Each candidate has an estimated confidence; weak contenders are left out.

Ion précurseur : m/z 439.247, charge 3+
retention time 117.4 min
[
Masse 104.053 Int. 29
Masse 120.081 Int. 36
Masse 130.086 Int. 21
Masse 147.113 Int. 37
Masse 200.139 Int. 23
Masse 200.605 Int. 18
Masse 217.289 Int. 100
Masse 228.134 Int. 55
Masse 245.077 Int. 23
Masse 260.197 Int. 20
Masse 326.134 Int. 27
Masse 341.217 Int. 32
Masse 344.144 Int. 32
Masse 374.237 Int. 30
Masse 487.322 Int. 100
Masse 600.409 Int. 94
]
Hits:
1. EDVMQIILNIK, probability 99%
Modified residues: none | Cleavages seen: 7 of 10 | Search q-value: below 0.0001 | Source protein: DNA-directed RNA polymerase subunit alpha (rpoA, Q8DS36) | Position in protein: 71-81 | Taxon: Streptococcus mutans | Precursor neutral mass: 1314.719 Da
Interpreted peaks:
487.32  y4
600.41  y5
228.13  int. LN
147.11  y1
344.14  b3
341.22  int. ILN
374.24  y3
104.05  imm(M)
326.13  b3-H2O
245.08  b2
200.14  int. LN-CO
130.09  y1-NH3
260.20  y2

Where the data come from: Material from Streptococcus mutans serotype C was analysed. The peptides result from digestion with trypsin. Instrument: Q Exactive HF.